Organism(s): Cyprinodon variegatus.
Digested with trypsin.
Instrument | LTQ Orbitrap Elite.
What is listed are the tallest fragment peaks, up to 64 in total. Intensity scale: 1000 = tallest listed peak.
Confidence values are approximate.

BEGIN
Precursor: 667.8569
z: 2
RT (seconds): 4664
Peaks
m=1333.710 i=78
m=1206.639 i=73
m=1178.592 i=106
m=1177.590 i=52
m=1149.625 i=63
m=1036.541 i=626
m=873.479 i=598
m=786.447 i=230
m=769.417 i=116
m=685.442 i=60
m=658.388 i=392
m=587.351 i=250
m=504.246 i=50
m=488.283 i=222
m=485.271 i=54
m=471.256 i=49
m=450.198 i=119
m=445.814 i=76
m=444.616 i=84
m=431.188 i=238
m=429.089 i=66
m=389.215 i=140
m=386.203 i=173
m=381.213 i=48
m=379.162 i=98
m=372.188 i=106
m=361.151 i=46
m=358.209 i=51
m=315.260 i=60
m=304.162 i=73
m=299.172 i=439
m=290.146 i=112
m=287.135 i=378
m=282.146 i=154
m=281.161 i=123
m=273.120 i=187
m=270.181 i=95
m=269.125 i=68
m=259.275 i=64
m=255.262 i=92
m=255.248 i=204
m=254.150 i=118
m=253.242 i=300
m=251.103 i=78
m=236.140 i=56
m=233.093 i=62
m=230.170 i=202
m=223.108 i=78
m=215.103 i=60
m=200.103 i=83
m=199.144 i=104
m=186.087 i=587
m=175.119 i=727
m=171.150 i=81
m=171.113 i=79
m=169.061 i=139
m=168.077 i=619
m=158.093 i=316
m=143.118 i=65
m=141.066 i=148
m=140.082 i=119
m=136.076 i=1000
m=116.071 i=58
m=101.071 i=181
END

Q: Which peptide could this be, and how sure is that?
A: QGIYSQAVVVDR
Confidence in the match: 99%

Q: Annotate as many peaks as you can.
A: [(101.071, "a1"), (136.076, "Y immonium"), (143.118, "int. GI-CO"), (158.093, "a2"), (168.077, "b2-H2O"), (169.061, "b2-NH3"), (171.113, "int. GI"), (171.150, "int. VV-CO"), (175.119, "y1"), (186.087, "b2"), (199.144, "int. VV"), (200.103, "int. QA"), (215.103, "int. VD"), (223.108, "int. YS-CO"), (233.093, "int. YS-H2O"), (251.103, "int. YS"), (269.125, "int. SQA-H2O"), (270.181, "int. AVV"), (273.120, "y2-NH3"), (281.161, "b3-H2O"), (282.146, "b3-NH3"), (287.135, "int. SQA"), (290.146, "y2"), (299.172, "b3"), (361.151, "int. YSQ-H2O"), (372.188, "y3-NH3"), (379.162, "int. YSQ"), (386.203, "int. SQAV"), (389.215, "y3"), (450.198, "int. YSQA"), (471.256, "y4-NH3"), (488.283, "y4"), (587.351, "y5"), (658.388, "y6"), (769.417, "y7-NH3"), (786.447, "y7"), (873.479, "y8"), (1036.541, "y9"), (1149.625, "y10"), (1206.639, "y11")]